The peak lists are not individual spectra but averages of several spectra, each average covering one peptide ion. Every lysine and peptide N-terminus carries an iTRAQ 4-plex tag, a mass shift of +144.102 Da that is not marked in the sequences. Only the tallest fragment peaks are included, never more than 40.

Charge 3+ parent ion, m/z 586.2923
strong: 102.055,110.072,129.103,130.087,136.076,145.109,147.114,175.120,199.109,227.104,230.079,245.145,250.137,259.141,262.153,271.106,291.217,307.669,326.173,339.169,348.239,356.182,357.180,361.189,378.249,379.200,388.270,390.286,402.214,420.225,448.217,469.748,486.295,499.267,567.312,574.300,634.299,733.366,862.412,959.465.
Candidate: STSPPPSPEVWADSR (firm)
Chemical formula: C74[13C]3H117N20[15N]O26; Calculated mass: 1755.8550 Da; Bond coverage: 8 of 14
Identified fragments: 102.055 is immonium E, 145.109 is tag ion, 175.120 is y1, 262.153 is y2, 326.173 is int. PEV, 379.200 is int. SPPP, 402.214 is b3-H2O, 420.225 is b3, 448.217 is y4, 499.267 is b4-H2O, 634.299 is y5, 733.366 is y6, 862.412 is y7, 959.465 is y8

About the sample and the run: Source organism: Plasmodium falciparum. Fragmented using HCD.